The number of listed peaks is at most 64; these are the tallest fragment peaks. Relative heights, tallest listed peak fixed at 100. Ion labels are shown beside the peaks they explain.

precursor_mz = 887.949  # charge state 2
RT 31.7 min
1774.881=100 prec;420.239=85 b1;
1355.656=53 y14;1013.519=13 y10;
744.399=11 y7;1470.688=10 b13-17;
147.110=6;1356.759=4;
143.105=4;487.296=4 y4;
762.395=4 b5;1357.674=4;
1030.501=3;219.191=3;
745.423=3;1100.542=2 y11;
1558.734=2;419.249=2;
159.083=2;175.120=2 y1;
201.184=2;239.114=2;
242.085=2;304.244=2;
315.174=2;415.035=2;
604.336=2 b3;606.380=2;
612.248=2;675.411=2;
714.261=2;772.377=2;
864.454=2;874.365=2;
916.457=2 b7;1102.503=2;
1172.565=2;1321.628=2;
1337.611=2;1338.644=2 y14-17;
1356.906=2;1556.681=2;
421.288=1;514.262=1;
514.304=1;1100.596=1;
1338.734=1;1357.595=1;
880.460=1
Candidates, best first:
#1 [iTRAQ8plex]-DPSASPGDAGEQAIR | very high
Modified residues: an iTRAQ 8-plex tag on the N-terminus; Bonds covered: 8 of 14; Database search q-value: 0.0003; Species: Homo sapiens; Neutral mass: 1773.883 Da; Residues whose order the peaks leave open: P2-S3, P6-G7, A9-E11, Q12-I14

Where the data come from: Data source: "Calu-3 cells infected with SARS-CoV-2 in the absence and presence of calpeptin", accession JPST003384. The analysed material came from Homo sapiens. Sample conditions: strain: Calu-3; material: cells. Proteins were proteolysed with trypsin. Spectrometer: TripleTOF 5600.